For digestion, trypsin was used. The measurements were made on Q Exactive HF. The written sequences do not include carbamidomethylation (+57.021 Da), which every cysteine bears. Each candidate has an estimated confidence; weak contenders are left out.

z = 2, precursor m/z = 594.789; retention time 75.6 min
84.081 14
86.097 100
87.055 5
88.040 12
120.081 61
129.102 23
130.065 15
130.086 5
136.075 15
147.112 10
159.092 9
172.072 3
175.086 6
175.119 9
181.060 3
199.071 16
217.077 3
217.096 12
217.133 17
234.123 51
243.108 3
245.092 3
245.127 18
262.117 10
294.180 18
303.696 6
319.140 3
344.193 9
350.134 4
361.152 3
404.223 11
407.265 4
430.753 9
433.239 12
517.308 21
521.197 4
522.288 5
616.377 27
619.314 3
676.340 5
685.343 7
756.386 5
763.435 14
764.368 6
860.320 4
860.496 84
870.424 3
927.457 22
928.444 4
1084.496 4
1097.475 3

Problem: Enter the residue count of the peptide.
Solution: 10 residues in total.

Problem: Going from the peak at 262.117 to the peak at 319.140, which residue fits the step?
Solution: Difference 57.023, in line with glycine (G) (residue mass 57.021).

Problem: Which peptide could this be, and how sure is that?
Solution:
1. NFGNAYDIFK - 0.99

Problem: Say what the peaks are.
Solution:
- imm L/I, 86.097
- imm F, 120.081
- a2, 234.123
- y1-H2O, 129.102
- y8, 927.457
- y2, 294.180
- imm Y, 136.075
- imm K-NH3, 84.081
- imm D, 88.040
- b2, 262.117
- y1, 147.112
- y5, 685.343
- y6, 756.386
- y1-NH3, 130.086
- y4, 522.288
- a1, 87.055
- y3, 407.265
- int(AYD), 350.134
- y7, 870.424
- b3, 319.140
- int(GNA), 243.108
- b2-NH3, 245.092
- int(GN), 172.072
Another precursor seems to contribute: ESIPFVLASAR (2+, m/z 595.33): y1 175.119, y4 404.223, y5 517.308, y6 616.377, y8 860.496